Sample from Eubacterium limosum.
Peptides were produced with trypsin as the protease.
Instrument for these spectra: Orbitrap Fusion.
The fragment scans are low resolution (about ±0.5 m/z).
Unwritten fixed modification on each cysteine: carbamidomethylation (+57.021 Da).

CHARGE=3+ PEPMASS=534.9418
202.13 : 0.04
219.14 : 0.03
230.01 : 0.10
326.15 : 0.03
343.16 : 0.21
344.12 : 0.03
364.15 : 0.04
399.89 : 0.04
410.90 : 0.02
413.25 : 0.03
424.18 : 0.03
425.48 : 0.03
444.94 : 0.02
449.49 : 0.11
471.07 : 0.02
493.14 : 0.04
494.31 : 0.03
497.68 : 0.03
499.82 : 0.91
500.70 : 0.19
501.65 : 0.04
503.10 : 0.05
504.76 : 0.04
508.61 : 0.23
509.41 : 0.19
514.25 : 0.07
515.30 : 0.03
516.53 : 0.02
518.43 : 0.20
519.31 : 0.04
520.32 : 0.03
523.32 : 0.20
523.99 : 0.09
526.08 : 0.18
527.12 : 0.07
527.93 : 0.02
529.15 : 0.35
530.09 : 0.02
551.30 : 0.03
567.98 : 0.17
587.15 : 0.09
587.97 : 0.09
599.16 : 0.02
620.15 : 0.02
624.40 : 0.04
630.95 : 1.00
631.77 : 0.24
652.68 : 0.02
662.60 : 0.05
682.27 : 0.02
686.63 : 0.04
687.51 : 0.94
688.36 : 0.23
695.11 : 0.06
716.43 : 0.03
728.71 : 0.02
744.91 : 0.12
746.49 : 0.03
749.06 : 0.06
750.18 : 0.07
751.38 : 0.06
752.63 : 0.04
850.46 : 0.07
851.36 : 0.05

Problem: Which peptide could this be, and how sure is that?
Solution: NDISLYVAHTNLDK, high, 99%

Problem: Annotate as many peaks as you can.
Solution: [(202.13, "a2"), (230.01, "b2"), (343.16, "b3"), (399.89, "y7^2+"), (449.49, "y8^2+"), (529.15, "parent-18^3+"), (587.15, "y10^2+"), (630.95, "y11^2+"), (687.51, "y12^2+"), (744.91, "y13^2+")]

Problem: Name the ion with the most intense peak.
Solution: m/z 630.95 represents y11^2+, namely the last 11 residues (SLYVAHTNLDK), charge 2+.

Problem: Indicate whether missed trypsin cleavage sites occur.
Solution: It has none.

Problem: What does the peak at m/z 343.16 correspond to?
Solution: The ion b3 gives the peak at m/z 343.16; it corresponds to the first 3 residues (NDI), charge 1+.

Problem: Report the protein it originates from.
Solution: GTP cyclohydrolase 1 type 2 homolog (PTZ04_03100, A0ABT5UKA8), residues 93 to 106; it is shared, with other genes numbering 2.